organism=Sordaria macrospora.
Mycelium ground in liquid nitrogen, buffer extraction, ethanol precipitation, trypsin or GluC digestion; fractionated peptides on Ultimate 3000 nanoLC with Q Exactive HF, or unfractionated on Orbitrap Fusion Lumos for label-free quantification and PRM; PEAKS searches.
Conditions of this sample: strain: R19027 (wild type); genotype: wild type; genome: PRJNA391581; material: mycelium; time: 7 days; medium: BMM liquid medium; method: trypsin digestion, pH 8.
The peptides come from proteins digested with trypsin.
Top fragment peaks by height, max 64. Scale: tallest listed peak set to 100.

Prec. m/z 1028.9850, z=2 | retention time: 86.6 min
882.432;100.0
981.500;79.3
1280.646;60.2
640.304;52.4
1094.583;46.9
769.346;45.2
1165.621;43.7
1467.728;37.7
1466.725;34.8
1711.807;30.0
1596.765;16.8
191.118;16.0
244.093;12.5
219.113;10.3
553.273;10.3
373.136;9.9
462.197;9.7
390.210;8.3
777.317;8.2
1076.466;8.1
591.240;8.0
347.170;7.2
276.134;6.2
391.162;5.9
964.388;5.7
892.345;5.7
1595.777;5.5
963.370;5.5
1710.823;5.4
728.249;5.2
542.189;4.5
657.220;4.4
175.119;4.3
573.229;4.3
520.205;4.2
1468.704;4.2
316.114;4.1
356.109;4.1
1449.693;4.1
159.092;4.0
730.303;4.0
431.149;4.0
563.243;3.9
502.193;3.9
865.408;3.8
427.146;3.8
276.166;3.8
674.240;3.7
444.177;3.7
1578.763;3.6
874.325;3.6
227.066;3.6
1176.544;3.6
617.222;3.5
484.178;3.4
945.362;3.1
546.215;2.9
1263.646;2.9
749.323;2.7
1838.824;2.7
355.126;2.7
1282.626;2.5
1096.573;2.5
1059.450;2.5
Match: AFQDEWDALVLESYNTR (99%)
Elemental formula: C92H133N23O31; Theoretical neutral mass: 2055.9538 Da; Precursor mass error: +0.8 ppm; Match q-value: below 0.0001
Annotation:
| m/z | ion |
|---|---|
| 159.092 | W immonium |
| 175.119 | y1 |
| 191.118 | a2 |
| 219.113 | b2 |
| 244.093 | int. QD |
| 276.134 | int. FQ |
| 276.166 | y2 |
| 347.170 | b3 |
| 355.126 | int. QDE-H2O |
| 373.136 | int. QDE |
| 390.210 | y3 |
| 391.162 | int. FQD |
| 462.197 | b4 |
| 502.193 | int. EWDA |
| 520.205 | int. FQDE |
| 553.273 | y4 |
| 563.243 | a5 |
| 573.229 | b5-H2O |
| 591.240 | b5 |
| 640.304 | y5 |
| 749.323 | a6 |
| 769.346 | y6 |
| 777.317 | b6 |
| 865.408 | y7-NH3 |
| 882.432 | y7 |
| 892.345 | b7 |
| 981.500 | y8 |
| 1076.466 | b9 |
| 1094.583 | y9 |
| 1165.621 | y10 |
| 1280.646 | y11 |
| 1449.693 | y12-NH3 |
| 1466.725 | y12 |
| 1467.728 | y12 isotope |
| 1595.777 | y13 |